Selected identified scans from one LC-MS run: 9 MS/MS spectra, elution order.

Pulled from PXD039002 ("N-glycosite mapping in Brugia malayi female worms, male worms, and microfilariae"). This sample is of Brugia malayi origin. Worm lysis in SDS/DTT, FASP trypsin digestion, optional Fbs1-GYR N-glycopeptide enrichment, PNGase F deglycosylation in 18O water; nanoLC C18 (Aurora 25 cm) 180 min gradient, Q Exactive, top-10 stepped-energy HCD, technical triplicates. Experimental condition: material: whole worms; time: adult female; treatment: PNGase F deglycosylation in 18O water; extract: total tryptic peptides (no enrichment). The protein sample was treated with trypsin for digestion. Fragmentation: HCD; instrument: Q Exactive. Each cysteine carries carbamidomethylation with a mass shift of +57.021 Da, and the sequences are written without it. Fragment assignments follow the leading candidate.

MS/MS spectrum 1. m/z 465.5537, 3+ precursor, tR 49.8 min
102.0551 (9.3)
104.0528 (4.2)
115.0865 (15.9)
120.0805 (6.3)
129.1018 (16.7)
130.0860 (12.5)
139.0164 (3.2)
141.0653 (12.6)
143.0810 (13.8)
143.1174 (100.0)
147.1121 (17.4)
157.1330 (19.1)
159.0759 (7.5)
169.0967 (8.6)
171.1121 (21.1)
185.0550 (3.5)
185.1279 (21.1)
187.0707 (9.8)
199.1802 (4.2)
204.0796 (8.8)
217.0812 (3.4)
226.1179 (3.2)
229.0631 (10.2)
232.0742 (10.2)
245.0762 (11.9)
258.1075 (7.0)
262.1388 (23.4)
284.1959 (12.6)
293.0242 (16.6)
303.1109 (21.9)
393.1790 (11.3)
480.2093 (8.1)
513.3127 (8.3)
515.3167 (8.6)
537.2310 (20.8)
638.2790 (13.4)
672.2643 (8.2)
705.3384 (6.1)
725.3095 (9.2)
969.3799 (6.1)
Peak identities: y1 (147.11), y2 (262.14), y3 (393.18), y4 (480.21), y5 (537.23), y6 (638.28), y7 (725.31), y9 (969.38), b2 (171.11), b3 (284.20), y1-H2O (129.10), y1-NH3 (130.09), a2 (143.12), internal AA-CO (115.09), internal TG-H2O (141.07), internal AA (143.08), internal LA-CO (157.13), internal TG (159.08), internal LA (185.13), internal AD (187.07), internal ES (217.08), internal DE (245.08), internal AAD (258.11), imm. E (102.06), imm. M (104.05)
Shortlist: {"GILAADESTGSMDK": "99%"}
Organism: Brugia malayi | Order taken from the database: G1-I2, D6-E7

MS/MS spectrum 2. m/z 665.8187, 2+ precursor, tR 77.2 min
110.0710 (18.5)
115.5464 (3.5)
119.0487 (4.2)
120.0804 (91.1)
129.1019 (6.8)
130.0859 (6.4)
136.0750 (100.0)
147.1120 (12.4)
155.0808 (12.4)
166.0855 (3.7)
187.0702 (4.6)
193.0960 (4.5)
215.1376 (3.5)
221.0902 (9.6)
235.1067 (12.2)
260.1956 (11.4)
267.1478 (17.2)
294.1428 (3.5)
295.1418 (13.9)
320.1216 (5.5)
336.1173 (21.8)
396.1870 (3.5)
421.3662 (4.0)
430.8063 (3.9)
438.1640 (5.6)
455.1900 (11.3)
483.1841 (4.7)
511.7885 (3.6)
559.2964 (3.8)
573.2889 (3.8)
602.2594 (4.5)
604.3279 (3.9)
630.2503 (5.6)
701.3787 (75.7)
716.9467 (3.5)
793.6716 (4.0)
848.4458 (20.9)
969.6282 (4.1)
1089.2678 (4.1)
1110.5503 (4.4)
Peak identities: y1 (147.11), y2 (260.20), y6 (604.33), y7 (701.38), y8 (848.45), y10 (1110.55), b2 (221.09), b3 (336.12), b4 (483.18), b5 (630.25), y1-H2O (129.10), y1-NH3 (130.09), a2 (193.10), a4 (455.19), a5 (602.26), internal PG (155.08), internal GE (187.07), internal FF-CO (267.15), internal FF (295.14), internal GDF (320.12), imm. F (120.08), imm. Y (136.08)
Shortlist: {"YGDFFPGTGELK": "99%"}
Organism: Brugia malayi | Order taken from the database: Y1-G2, G7-E10

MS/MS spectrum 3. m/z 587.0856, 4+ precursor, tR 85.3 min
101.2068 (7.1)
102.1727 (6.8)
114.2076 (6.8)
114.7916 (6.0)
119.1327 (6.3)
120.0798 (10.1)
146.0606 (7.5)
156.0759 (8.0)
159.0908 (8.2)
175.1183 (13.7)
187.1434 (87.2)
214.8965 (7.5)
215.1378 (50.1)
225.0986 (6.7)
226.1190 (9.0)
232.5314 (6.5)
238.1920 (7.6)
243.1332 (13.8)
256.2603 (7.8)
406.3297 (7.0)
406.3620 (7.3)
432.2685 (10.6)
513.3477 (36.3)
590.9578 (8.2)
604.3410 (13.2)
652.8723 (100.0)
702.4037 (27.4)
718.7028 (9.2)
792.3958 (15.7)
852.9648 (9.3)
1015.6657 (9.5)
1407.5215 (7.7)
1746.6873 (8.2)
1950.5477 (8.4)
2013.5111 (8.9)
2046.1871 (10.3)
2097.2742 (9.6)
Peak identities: y1 (175.12), y4 (513.35), y10^2 (604.34), y11^2 (652.87), y12^2 (702.40), y15^2 (852.96), b2 (215.14), a2 (187.14), internal PQ (226.12), internal LE (243.13)
Shortlist: {"TLLEALDSVVPPQRPTDKPLR": "90%"}
Organism: Brugia malayi | Order taken from the database: T1-L2, L3-L6, D7-V9, P12-D17, K18-L20

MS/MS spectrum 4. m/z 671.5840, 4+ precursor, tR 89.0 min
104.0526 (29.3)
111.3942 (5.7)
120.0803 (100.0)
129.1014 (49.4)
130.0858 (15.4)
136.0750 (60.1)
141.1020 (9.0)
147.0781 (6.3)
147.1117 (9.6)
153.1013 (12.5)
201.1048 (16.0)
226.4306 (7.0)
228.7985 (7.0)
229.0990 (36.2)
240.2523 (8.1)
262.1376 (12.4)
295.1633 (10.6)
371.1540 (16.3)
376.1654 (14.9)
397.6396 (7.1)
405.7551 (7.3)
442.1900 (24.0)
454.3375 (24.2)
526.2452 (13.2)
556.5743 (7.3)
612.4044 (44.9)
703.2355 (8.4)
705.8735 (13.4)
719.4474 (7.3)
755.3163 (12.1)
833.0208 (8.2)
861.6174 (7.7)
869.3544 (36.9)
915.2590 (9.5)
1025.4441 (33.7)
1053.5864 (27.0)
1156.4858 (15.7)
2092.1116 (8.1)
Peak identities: y1 (147.11), y2 (262.14), y4 (526.25), y6 (755.32), y7 (869.35), y9 (1025.44), y10 (1156.49), b4 (454.34), b6 (612.40), b11 (1053.59), y1-H2O (129.10), y1-NH3 (130.09), b14-H2O^2 (705.87), internal PM-CO (201.10), internal PM (229.10), internal PSAD (371.15), internal PMF (376.17), internal PSADA (442.19), imm. M (104.05), imm. F (120.08), imm. Y (136.08)
Shortlist: {"KVIISAPSADAPMFVMGVNNDTYDK": "90%"}
Order taken from the database: K1-I4, S5-A6, P7-A11, P12-V15, G17-V18, N20-D21, T22-Y23

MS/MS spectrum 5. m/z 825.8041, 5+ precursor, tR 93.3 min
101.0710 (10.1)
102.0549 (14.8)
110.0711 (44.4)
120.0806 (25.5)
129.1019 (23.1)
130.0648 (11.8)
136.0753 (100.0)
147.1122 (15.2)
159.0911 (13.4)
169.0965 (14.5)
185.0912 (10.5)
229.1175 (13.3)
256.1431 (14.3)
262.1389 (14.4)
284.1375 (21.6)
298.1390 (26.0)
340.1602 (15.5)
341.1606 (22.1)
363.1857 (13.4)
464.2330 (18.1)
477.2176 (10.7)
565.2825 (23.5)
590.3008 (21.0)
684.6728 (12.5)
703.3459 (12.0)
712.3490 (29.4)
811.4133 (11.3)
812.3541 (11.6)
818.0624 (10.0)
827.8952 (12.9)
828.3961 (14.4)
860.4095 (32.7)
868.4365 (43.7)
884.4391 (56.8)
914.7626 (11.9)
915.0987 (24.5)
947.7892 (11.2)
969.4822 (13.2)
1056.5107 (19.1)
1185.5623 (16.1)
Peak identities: y1 (147.11), y2 (262.14), y3 (363.19), y4 (464.23), y5 (565.28), y6 (712.35), y7 (811.41), y8 (868.44), y9 (969.48), y10 (1056.51), y11 (1185.56), b3 (340.16), b4 (477.22), b5 (590.30), b15^2 (827.90), b16^2 (884.44), b19^3 (703.35), b24^3 (860.41), b25^3 (914.76), b26^3 (947.79), y1-H2O (129.10), b2-H2O (185.09), internal PA (169.10), internal VE (229.12), internal PW-CO (256.14), internal PW (284.14), internal PAE (298.14), internal PWG (341.16), imm. E (102.05), imm. H (110.07), imm. F (120.08), imm. Y (136.08), imm. W (159.09), b15^2+i (828.40), b25^3+i (915.10)
Shortlist: {"TTHHISVHNSKDPAEIPWGVDGAEYVVESTGVFTTTDK": "99%"}
Order taken from the database: T1-H3, S6-E15, P17-G19, V20-E24

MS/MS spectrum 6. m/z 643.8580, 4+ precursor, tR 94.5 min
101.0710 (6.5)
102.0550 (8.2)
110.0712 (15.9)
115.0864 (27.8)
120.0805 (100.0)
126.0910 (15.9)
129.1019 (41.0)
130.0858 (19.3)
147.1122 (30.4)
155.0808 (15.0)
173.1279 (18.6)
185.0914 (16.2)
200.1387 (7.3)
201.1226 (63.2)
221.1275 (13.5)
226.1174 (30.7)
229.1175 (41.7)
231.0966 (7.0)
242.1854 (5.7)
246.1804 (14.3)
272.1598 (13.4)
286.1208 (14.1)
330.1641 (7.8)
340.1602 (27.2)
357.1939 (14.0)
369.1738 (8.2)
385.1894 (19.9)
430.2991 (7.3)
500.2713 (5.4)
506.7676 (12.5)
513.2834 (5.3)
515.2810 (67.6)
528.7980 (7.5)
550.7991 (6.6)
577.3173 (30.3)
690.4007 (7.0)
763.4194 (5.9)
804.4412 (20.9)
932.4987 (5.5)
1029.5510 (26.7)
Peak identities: y1 (147.11), y2 (246.18), y5 (577.32), y6 (690.40), y7 (804.44), y8 (932.50), y9 (1029.55), y9^2 (515.28), y10^2 (550.80), b2 (229.12), b3 (330.16), b5 (500.27), y1-H2O (129.10), y1-NH3 (130.09), y9-NH3^2 (506.77), b4-H2O (369.17), b15-H2O^2 (763.42), a2 (201.12), internal PG (155.08), internal PQ (226.12), internal ET (231.10), internal LK (242.19), internal TGI (272.16), internal PGM (286.12), internal PQN (340.16), internal PGMV (385.19), imm. Q (101.07), imm. E (102.06), imm. F (120.08)
Shortlist: {"VETGILKPGMVVTFAPQNITTEVK": "90%"}
Organism: Brugia malayi | Order taken from the database: V1-E2, G4-I5, L6-F14, T20-E22

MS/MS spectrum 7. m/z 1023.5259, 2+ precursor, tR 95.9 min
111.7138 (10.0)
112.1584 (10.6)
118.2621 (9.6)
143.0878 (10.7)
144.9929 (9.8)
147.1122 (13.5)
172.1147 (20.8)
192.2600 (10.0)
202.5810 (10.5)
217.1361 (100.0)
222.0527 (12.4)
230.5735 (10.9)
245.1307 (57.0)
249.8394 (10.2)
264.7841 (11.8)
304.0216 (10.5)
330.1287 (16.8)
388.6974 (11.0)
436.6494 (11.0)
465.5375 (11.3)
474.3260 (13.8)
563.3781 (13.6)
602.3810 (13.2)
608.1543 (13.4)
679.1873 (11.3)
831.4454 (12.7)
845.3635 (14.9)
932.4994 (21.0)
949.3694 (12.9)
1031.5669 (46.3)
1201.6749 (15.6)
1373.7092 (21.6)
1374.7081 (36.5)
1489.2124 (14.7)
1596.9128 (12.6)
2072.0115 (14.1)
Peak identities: y1 (147.11), y4 (474.33), y6 (602.38), y8 (831.45), y9 (932.50), y10 (1031.57), y12 (1201.67), y14 (1373.71), b2 (245.13), b8 (845.36), a2 (217.14), internal VDD (330.13)
Shortlist: {"MLVDDVGDAVVTNDGATILK": "90%"}
Organism: Brugia malayi | Order taken from the database: M1-L2, V3-V6, G7-D8, A9-V10, N13-D14, G15-A16, T17-L19

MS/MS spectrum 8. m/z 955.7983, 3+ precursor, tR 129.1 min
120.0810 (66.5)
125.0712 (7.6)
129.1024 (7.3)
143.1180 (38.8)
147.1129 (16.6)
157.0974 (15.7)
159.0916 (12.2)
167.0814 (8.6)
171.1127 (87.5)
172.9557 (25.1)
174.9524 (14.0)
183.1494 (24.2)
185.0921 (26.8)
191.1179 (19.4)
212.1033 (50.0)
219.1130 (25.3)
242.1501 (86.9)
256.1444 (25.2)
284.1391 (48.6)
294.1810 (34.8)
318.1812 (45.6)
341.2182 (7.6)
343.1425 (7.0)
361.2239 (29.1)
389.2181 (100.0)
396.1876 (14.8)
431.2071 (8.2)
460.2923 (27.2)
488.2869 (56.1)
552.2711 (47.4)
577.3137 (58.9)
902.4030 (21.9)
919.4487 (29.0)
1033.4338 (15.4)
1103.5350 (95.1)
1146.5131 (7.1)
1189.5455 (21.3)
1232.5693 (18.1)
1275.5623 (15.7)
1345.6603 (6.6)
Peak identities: y1 (147.11), y2 (294.18), y4 (577.31), y7 (919.45), y9 (1103.54), y9^2 (552.27), y10 (1232.57), y11 (1345.66), y21^2 (1189.55), b2 (171.11), b3 (242.15), b4 (389.22), b5 (488.29), y1-H2O (129.10), a2 (143.12), a4 (361.22), a5 (460.29), internal PS-CO (157.10), internal PS-H2O (167.08), internal PS (185.09), internal AF-CO (191.12), internal PN (212.10), internal AF (219.11), internal PW-CO (256.14), internal PW (284.14), internal VAF (318.18), internal PNM (343.14), internal PSPN (396.19), internal PWF (431.21), imm. F (120.08), imm. W (159.09)
Shortlist: {"AVAFVPISGFNGDNMLEPSPNMPWFK": "90%"}
Organism: Brugia malayi | Order taken from the database: A1-V2, P6-M15, P18-S19, P20-M22, P23-W24

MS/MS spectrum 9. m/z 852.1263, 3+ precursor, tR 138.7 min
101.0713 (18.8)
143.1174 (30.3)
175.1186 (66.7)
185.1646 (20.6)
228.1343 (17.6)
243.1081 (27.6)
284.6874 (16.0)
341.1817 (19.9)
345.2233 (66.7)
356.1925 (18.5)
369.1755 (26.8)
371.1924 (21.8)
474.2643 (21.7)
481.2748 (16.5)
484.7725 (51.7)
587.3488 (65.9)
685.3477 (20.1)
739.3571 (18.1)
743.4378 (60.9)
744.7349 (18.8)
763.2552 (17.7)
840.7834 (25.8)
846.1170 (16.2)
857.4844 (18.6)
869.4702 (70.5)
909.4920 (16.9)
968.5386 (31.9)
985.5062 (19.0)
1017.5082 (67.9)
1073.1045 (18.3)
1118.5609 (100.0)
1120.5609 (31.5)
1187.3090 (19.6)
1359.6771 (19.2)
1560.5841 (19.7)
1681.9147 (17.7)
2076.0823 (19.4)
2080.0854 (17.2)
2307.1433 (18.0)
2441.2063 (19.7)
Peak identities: y1 (175.12), y3 (345.22), y4 (474.26), y5 (587.35), y7 (743.44), y8 (857.48), y9 (1017.51), y10 (1118.56), b7 (685.35), b9 (869.47), b10 (968.54), b4-NH3 (369.18), b5-H2O (481.27), b8-NH3 (739.36), a1 (101.07), parent-H2O^3 (846.12), internal LN (228.13), internal NQ (243.11), internal LNQ (356.19), internal LDAA (371.19)
Shortlist: {"QSGLLDAALVLNQLTCNGVLEGIR": "90%"}
Order taken from the database: Q1-A7, A8-L9, L11-L14, G18-V19, G22-I23